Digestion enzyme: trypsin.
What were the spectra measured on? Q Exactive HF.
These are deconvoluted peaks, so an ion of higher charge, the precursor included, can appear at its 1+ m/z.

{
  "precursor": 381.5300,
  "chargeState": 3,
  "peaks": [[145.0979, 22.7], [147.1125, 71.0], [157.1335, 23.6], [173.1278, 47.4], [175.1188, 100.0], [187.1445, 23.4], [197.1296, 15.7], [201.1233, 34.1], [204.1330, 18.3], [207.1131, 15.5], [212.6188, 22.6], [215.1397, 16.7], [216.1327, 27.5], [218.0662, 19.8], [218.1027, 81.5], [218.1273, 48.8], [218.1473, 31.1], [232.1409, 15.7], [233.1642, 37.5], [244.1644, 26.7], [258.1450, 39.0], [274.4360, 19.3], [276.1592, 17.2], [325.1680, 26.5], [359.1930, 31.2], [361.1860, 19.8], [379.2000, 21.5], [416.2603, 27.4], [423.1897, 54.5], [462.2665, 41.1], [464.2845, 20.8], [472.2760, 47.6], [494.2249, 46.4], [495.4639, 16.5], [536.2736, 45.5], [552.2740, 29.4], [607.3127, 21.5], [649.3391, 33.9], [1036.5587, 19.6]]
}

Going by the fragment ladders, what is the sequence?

For the precursor at m/z 381.5300 in charge state 3+, the neutral mass is 1141.568 Da.

With water plus a proton (19.018) as the starting point, the y ladder from the C-terminus reads:
y1 147.1125: +128.0947 = K
y2 276.1592: +129.0467 = E
y3 423.1897: +147.0305 = M(+15.99)
y4 536.2736: +113.0839 = L/I
Between the last y ion and the whole peptide (MH+): 606.30 = a stretch that the mass alone does not identify

Here is the b series, read from the N-terminus and starting from a proton (1.007):
b2 216.1327: +215.1254 = a gap consistent with K + S
b3 379.2000: +163.0673 = Y
b4 494.2249: +115.0249 = D
b5 607.3127: +113.0878 = L/I

Result: [215.1254 Da]YDLLM[Oxidation]EK, incomplete where a mass is shown. Read L as L or I.

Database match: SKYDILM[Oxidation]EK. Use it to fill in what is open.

- SK: calculated 215.127, observed 215.1254
Its calculated mass is 1141.569 Da, and the precursor gives 1141.568.

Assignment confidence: 99%
Identified fragments: 147.1125 -> y1+, 216.1327 -> b2+, 258.1450 -> y2-H2O+, 276.1592 -> y2+, 359.1930 -> y3-CH4SO+, 361.1860 -> b3-H2O+, 379.2000 -> b3+, 423.1897 -> y3+, 472.2760 -> y4-CH4SO+, 494.2249 -> b4+, 536.2736 -> y4+, 607.3127 -> b5+